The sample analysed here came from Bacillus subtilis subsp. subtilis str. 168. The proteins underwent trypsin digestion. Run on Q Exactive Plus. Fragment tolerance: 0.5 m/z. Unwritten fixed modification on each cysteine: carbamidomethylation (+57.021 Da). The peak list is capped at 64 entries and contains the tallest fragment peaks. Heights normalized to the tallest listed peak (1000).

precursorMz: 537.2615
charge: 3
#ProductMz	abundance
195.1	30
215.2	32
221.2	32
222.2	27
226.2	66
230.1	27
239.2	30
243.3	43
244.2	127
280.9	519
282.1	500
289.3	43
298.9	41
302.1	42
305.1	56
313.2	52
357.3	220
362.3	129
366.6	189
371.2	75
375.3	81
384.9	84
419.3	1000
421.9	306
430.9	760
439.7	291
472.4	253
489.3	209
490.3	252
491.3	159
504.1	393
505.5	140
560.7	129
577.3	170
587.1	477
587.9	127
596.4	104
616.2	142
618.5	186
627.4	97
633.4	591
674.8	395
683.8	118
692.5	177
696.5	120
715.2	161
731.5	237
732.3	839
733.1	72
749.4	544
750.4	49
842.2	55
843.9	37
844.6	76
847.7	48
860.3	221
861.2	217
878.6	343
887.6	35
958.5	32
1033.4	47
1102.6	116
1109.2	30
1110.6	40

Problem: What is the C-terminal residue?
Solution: The residue is lysine (K).

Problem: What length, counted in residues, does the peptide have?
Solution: Its length is 16 residues.

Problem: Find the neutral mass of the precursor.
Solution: Take the m/z, subtract 1.00728, multiply what remains by 3, and you get 1608.763 Da.

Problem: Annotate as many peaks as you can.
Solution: 305.1 y3+ +SAK, 362.3 y4+ +G, 419.3 y5+ +G, 490.3 y6+ +A, 577.3 y7+ +S, 289.3 y7++, 692.5 y8+ +D, 749.4 y9+ +G, 375.3 y9++, 878.6 y10+ +E, 439.7 y10++, 489.3 y11++ +V, 627.4 y13++ +YL, 683.8 y14++ +L, 244.2 b2+ +NE, 357.3 b3+ +L, 633.4 b5+ +YL, 1033.4 b9+, 560.7 b10++ +S, 596.4 b11++ +A, 472.4 y6-H2O+, 618.5 y13-H2O++, 226.2 b2-H2O+, 844.6 b7-NH3+, 1102.6 b10-H2O+, 732.3 b15++ or b6+, 750.4 y9+ isotope

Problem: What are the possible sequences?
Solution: NELYLVEGDSAGGSAK (99%)

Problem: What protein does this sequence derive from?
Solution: DNA topoisomerase 4 subunit B (parE, Q59192), residues 423 to 438.

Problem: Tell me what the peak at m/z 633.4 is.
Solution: At m/z 633.4 the ion is b5+, which denotes the first 5 residues (NELYL), charge 1+.

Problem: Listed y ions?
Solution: y3, y4, y5, y6, y7, y8, y9, y10, y11, y13 and y14.

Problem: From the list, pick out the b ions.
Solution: b2, b3, b5, b9, b10 and b11.